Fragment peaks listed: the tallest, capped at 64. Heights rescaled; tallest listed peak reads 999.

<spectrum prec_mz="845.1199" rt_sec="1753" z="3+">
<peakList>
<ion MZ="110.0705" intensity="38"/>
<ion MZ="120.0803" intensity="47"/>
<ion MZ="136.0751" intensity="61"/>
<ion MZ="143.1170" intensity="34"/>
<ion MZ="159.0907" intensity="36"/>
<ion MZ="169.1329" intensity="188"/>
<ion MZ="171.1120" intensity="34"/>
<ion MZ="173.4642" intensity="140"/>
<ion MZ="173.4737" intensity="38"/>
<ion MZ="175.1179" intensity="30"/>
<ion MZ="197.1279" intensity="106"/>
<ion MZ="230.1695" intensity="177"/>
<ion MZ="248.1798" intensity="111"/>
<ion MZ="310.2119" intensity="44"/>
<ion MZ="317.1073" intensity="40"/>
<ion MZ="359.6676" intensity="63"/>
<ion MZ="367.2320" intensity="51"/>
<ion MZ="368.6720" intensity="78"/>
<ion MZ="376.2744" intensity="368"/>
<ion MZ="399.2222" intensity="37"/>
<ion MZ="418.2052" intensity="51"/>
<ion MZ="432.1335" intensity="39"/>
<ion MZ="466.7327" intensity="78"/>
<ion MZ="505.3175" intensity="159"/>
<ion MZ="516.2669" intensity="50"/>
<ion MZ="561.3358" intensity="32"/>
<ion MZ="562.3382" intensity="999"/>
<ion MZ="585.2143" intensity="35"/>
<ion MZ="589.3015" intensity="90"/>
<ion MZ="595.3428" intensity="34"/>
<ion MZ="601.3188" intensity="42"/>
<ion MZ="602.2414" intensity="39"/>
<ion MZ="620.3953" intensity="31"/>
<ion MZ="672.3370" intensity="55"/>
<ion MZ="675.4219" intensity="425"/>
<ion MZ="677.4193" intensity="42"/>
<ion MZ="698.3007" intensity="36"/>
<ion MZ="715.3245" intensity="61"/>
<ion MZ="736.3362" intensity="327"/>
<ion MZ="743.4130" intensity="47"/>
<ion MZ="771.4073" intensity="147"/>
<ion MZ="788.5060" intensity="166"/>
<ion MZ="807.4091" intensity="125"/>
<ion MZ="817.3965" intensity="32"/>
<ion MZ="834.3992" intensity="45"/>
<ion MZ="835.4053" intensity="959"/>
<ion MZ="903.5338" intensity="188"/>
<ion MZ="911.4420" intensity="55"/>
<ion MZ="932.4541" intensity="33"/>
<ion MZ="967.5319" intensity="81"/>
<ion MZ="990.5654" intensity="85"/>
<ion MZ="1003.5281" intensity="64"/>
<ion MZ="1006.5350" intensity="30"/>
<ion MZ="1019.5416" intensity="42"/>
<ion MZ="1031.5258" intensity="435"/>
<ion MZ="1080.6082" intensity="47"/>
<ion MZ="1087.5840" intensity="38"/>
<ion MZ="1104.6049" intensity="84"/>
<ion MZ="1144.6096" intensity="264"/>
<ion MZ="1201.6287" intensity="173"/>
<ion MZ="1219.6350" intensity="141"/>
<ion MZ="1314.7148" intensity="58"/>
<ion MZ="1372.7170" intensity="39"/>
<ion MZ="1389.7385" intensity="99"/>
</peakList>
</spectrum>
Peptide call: [+229.1629]-ETEM[+15.9949]VPVIGIDNSDLLGEK[+229.1629], confident
Elemental formula: C104[13C]8H187N23[15N]2O38S; Monoisotopic mass: 2532.3399 Da; Matched intensity: 83%; Bond coverage: 16 of 18; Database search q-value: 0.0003; Protein match: Aminopeptidase-like protein (CTHT_0065300, G0SG74); Position in protein: 222-240; Observed mass: 2532.338 Da; Order not fixed by the main ion series: E1-E3
Fragment ions:
mz,ion
143.12,int(IG-CO)
169.13,int(VP-CO)
171.11,int(IG)
197.13,int(VP)
230.17,whole tag
310.21,int(PVI)
317.11,int(DNS)
367.23,int(PVIG)
376.27,y1
399.22,int(IGID)
432.13,int(DNSD)
505.32,y2
562.34,y3
589.30,b3
595.34,int(PVIGID)
601.32,y9-H2O^2
672.34,b4-CH4SO
675.42,y4
736.34,b4
771.41,b5-CH4SO
788.51,y5
807.41,a5
817.40,b5-H2O
835.41,b5
903.53,y6
932.45,b6
967.53,b7-CH4SO
990.57,y7
1003.53,a7
1031.53,b7
1080.61,b8-CH4SO
1087.58,y8-NH3
1104.60,y8
1144.61,b8
1201.63,b9
1219.64,y9
1314.71,b10
1372.72,y11-NH3
1389.74,y11

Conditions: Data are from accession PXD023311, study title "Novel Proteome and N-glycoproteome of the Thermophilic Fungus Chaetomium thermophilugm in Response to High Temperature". The biological source of the sample is Thermochaetoides thermophila. Recorded for this sample: strain: CGMCC 3.17990; material: mycelium; medium: CCM medium; time: 3 days growth; temperature: 30, 50 and 55 °C mixed in one TMT set; fraction: 7. Enzyme: trypsin. MS2 spectra: HCD, acquired on Q Exactive Plus.